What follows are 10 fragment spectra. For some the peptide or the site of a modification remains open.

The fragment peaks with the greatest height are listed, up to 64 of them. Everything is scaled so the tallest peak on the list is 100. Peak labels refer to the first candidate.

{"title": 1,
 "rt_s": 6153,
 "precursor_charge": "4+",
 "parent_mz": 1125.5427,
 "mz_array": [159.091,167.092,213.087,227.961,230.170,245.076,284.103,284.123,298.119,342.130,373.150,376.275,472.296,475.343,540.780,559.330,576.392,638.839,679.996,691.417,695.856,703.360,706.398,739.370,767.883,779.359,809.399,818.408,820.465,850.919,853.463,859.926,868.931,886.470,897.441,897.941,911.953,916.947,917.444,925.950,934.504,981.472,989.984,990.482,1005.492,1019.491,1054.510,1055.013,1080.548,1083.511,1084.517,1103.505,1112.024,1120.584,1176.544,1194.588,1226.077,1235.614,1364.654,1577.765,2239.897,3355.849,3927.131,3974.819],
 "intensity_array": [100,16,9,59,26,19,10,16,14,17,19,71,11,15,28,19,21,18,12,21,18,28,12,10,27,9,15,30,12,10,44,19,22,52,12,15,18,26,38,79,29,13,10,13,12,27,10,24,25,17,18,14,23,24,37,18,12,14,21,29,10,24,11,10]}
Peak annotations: [(376.275, "y1 +K[+229.1629]"), (475.343, "y2 +V"), (576.392, "y3 +T"), (691.417, "y4 +D"), (820.465, "y5 +E"), (934.504, "y6 +N"), (1120.584, "y7 +W"), (1235.614, "y8 +D"), (1364.654, "y9 +E"), (1577.765, "y12 +GGV"), (472.296, "b2 +[+229.1629]-IE"), (886.470, "b6"), (1080.548, "b7 +H[+57.0215]"), (540.780, "b7^2+"), (638.839, "b9^2+ +PV"), (703.360, "b10^2+ +E"), (767.883, "b11^2+ +E"), (818.408, "b12^2+ +T"), (868.931, "b13^2+ +T"), (925.950, "b14^2+ +N"), (1054.510, "b16^2+ +WA"), (1112.024, "b17^2+ +D"), (1176.544, "b18^2+ +E"), (1226.077, "b19^2+ +V"), (809.399, "b12-18^2+"), (859.926, "b13-18^2+"), (916.947, "b14-18^2+"), (917.444, "b14-17^2+"), (1103.505, "b17-17^2+"), (245.076, "DE internal"), (373.150, "WAD internal"), (159.091, "immonium W"), (230.170, "whole tag"), (1055.013, "b16^2+ isotope")]
Best match: [+229.1629]-IEEAVDH[+57.0215]PVEETTNWADEVAAETVGGVEDWNEDTVK[+229.1629]
How sure: 90%

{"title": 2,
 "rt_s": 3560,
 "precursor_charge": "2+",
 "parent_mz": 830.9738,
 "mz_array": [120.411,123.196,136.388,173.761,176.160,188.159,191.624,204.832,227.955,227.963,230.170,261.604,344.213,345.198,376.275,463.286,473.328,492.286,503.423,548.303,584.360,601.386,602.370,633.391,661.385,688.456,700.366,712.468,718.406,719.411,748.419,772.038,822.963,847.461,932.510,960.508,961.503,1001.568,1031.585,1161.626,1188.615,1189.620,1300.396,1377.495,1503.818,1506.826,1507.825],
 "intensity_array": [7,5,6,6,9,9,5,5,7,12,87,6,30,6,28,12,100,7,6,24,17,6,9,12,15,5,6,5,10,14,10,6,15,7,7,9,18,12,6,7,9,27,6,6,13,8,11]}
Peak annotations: [(376.275, "y1 +K[+229.1629]"), (473.328, "y2 +P"), (601.386, "y3 +Q"), (344.213, "b1 +[+229.1629]-N"), (548.303, "b3 +FG"), (661.385, "b4 +I"), (718.406, "b5 +G"), (1188.615, "b9"), (584.360, "y3-17"), (463.286, "a2"), (633.391, "a4"), (230.170, "whole tag")]
Best match: [+229.1629]-NFGIGQ[+0.9840]NVQPK[+229.1629]
How sure: 65%
Alternative assignments: [+229.1629]-NFGIGQN[+0.9840]VQPK[+229.1629] - 15%; [+229.1629]-NFGIGQNVQ[+0.9840]PK[+229.1629] - 15%

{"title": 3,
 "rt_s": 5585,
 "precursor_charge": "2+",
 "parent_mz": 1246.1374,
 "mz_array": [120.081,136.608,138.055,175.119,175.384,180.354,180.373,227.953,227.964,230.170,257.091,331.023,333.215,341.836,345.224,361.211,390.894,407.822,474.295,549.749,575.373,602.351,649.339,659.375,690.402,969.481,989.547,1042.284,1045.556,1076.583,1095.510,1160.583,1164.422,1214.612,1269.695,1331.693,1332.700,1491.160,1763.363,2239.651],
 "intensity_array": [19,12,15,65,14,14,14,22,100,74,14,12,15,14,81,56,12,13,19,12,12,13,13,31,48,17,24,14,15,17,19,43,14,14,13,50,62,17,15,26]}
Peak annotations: [(175.119, "y1 +R"), (345.224, "y3 +GL"), (1331.693, "y12"), (361.211, "b1 +[+229.1629]-M"), (474.295, "b2 +L"), (602.351, "b3 +Q"), (659.375, "b4 +G"), (1045.556, "b8"), (1160.583, "b9 +D"), (333.215, "a1"), (120.081, "immonium F"), (230.170, "whole tag"), (1332.700, "y12 isotope")]
Best match: [+229.1629]-MLQGLSDADPFVAENTLDGLR
How sure: 90%

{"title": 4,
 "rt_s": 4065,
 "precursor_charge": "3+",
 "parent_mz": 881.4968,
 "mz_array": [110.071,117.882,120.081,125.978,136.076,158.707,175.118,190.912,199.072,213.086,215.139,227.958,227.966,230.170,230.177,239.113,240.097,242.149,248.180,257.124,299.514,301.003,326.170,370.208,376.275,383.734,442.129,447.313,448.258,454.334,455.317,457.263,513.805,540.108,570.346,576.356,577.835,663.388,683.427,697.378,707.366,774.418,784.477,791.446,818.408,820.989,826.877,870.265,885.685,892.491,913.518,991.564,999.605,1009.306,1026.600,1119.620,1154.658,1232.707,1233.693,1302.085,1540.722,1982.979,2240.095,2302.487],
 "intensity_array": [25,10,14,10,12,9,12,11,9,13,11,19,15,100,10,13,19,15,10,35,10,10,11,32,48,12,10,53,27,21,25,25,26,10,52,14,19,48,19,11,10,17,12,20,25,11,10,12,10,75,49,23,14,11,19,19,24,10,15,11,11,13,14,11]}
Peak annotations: [(376.275, "y1 +K[+229.1629]"), (447.313, "y2 +A"), (576.356, "y3 +E"), (663.388, "y4 +S"), (791.446, "y5 +Q"), (892.491, "y6 +T"), (991.564, "y7 +V"), (1119.620, "y8 +Q"), (1232.707, "y9 +L"), (455.317, "b2 +K[+229.1629]P"), (570.346, "b3 +D"), (683.427, "b4 +L"), (784.477, "b5 +T"), (913.518, "b6 +E"), (457.263, "b6^2+"), (1026.600, "b7 +I"), (513.805, "b7^2+"), (1154.658, "b8 +Q"), (577.835, "b8^2+"), (774.418, "y5-17"), (383.734, "b5-18^2+"), (448.258, "b6-18^2+"), (697.378, "b10-17^2+"), (213.086, "PD internal"), (215.139, "LT internal"), (242.149, "IQ internal"), (257.124, "QQ internal"), (326.170, "PDL internal"), (370.208, "IQQ internal"), (230.170, "whole tag")]
Best match: K[+229.1629]PDLTEIQQQLQVTQSEAK[+229.1629]
How sure: 98%

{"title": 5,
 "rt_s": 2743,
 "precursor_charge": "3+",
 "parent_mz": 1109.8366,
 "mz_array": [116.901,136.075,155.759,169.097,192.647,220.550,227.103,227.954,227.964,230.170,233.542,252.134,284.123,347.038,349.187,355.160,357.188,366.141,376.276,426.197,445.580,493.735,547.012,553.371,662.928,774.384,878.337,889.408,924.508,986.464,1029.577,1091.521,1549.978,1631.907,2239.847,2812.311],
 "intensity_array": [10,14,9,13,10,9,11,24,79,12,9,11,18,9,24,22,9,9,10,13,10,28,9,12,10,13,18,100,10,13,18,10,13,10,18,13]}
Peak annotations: [(878.337, "y9"), (774.384, "b5"), (889.408, "b6 +D"), (986.464, "b7 +P"), (284.123, "PAD internal"), (355.160, "PAAD internal"), (426.197, "PAADA internal"), (230.170, "whole tag")]
Best match: [+229.1629]-DNTVDDPPATAIASEPEPAADAAPADTTDSGD selected as M+1
How sure: 60%

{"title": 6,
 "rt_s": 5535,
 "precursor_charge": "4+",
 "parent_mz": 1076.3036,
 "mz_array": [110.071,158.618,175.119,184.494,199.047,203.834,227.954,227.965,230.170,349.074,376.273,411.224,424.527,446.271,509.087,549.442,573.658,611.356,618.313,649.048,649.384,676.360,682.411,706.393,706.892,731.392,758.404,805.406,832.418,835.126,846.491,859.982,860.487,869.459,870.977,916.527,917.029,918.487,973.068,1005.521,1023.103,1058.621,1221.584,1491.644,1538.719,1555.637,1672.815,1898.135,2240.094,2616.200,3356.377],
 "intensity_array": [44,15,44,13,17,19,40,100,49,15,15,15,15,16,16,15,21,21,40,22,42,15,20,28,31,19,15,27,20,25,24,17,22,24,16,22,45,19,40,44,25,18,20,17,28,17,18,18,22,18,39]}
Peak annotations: [(175.119, "y1 +R"), (446.271, "y4 +GLT"), (676.360, "y6 +ET"), (805.406, "y7 +E"), (918.487, "y8 +L"), (1005.521, "y9 +S"), (1538.719, "y13"), (618.313, "b3 +[+229.1629]-QME"), (731.392, "b4 +L"), (706.393, "b8^2+"), (859.982, "b11^2+ +PPI"), (573.658, "b11^3+"), (916.527, "b12^2+ +L"), (611.356, "b12^3+"), (973.068, "b13^2+ +L"), (649.048, "b13^3+"), (835.126, "b19^3+"), (1672.815, "y28-17^2+"), (110.071, "immonium H"), (230.170, "whole tag"), (649.384, "b13^3+ isotope"), (706.892, "b8^2+ isotope"), (860.487, "b11^2+ isotope"), (917.029, "b12^2+ isotope")]
Best match: [+229.1629]-QMELHADK[+229.1629]PPILLVAGTDDMQMC[+57.0215]ELSLEETGLTR selected as M+2
How sure: 90%

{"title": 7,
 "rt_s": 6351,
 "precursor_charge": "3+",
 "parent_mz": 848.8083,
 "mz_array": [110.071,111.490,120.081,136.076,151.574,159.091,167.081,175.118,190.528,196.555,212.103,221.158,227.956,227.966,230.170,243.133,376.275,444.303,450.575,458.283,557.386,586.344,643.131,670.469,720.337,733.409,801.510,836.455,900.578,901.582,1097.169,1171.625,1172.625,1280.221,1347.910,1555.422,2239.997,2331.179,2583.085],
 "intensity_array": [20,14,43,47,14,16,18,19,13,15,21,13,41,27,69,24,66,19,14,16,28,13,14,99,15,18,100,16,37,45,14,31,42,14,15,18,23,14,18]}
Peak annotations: [(175.118, "y1 +R"), (1171.625, "y10"), (444.303, "b2 +[+229.1629]-TL"), (557.386, "b3 +L"), (670.469, "b4 +L"), (801.510, "b5 +M"), (900.578, "b6 +V"), (230.170, "whole tag"), (901.582, "b6 isotope"), (1172.625, "y10 isotope")]
Best match: [+229.1629]-TLLLMVIETEPNNSLLMQVR selected as M+1
How sure: 80%

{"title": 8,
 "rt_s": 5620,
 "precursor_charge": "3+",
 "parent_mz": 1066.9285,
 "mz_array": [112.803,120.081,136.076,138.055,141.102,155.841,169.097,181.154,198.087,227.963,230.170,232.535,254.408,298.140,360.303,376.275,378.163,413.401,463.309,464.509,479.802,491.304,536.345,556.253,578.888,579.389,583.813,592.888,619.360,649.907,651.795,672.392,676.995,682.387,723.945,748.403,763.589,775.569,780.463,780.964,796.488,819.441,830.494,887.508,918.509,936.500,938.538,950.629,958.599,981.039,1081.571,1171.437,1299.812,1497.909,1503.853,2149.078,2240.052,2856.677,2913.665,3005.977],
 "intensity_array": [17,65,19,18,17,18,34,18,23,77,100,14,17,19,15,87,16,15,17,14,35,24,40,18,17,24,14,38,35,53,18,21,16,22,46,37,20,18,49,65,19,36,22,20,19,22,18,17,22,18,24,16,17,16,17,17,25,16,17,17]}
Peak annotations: [(376.275, "y1 +K[+229.1629]"), (491.304, "y2 +D"), (619.360, "y3 +Q"), (748.403, "y4 +E"), (819.441, "y5 +A"), (918.509, "y6 +V"), (1081.571, "y7 +Y"), (958.599, "b4"), (479.802, "b4^2+"), (536.345, "b5^2+ +L"), (592.888, "b6^2+ +I"), (649.907, "b7^2+ +N"), (780.463, "b9^2+ +FN"), (887.508, "b11^2+ +VD"), (120.081, "immonium F"), (136.076, "immonium Y"), (230.170, "whole tag"), (780.964, "b9^2+ isotope")]
Best match: [+229.1629]-EK[+229.1629]LELINFNVDTELYVAEQDK[+229.1629] selected as M+1
How sure: 98%

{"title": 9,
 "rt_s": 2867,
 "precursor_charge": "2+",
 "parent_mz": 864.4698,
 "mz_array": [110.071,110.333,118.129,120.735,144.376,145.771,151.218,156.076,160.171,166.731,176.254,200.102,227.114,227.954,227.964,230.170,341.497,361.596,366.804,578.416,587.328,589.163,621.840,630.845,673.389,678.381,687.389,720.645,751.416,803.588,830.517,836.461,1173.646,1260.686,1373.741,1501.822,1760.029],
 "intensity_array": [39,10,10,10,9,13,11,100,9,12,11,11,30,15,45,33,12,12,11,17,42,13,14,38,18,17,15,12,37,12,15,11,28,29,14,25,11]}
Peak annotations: [(156.076, "y1 +H"), (227.114, "y2 +A"), (830.517, "b3 +[+229.1629]-K[+229.1629]QD"), (1173.646, "b6 +LDD"), (587.328, "b6^2+"), (1260.686, "b7 +S"), (630.845, "b7^2+"), (687.389, "b8^2+ +L"), (1501.822, "b9 +Q"), (751.416, "b9^2+"), (621.840, "b7-18^2+"), (678.381, "b8-18^2+"), (200.102, "QA internal"), (110.071, "immonium H"), (230.170, "whole tag")]
Best match: [+229.1629]-K[+229.1629]QDLDDSLQAH
How sure: 99%

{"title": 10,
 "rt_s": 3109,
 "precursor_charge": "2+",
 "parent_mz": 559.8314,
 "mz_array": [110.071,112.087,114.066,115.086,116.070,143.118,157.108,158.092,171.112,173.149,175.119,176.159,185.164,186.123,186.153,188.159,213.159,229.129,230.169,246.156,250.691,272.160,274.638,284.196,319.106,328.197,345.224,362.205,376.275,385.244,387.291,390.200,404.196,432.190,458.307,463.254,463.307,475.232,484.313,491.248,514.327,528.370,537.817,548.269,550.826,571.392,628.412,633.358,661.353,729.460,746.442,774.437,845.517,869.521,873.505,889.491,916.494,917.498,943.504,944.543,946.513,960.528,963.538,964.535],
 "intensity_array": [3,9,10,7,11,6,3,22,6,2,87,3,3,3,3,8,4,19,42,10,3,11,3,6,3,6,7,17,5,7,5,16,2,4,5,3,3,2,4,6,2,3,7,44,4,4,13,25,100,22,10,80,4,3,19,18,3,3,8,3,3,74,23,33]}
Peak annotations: [(175.119, "y1 +R"), (246.156, "y2 +A"), (345.224, "y3 +V"), (458.307, "y4 +L"), (571.392, "y5 +L"), (628.412, "y6 +G"), (729.460, "y7 +T"), (390.200, "b1 +[+229.1629]-C[+57.0215]"), (491.248, "b2 +T"), (548.269, "b3 +G"), (661.353, "b4 +L"), (774.437, "b5 +L"), (873.505, "b6 +V"), (944.543, "b7 +A"), (157.108, "y1-18"), (158.092, "y1-17"), (229.129, "y2-17"), (328.197, "y3-17"), (362.205, "a1"), (463.254, "a2"), (633.358, "a4"), (746.442, "a5"), (550.826, "precursor-18^2+"), (143.118, "GL-28 internal"), (171.112, "GL internal"), (185.164, "LV-28 internal"), (213.159, "LV internal"), (272.160, "TGL internal"), (284.196, "GLL internal"), (385.244, "TGLL internal"), (112.087, "immonium R-17"), (230.169, "whole tag")]
Best match: [+229.1629]-C[+57.0215]TGLLVAR
How sure: 99%

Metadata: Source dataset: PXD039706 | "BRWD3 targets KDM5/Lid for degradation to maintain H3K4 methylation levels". The origin of the sample is Drosophila melanogaster. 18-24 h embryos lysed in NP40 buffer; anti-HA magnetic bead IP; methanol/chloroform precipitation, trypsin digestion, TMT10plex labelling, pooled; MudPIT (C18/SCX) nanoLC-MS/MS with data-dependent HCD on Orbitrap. Protease for the digest: trypsin. The instrument in this experiment was Orbitrap Fusion; ions were fragmented by HCD.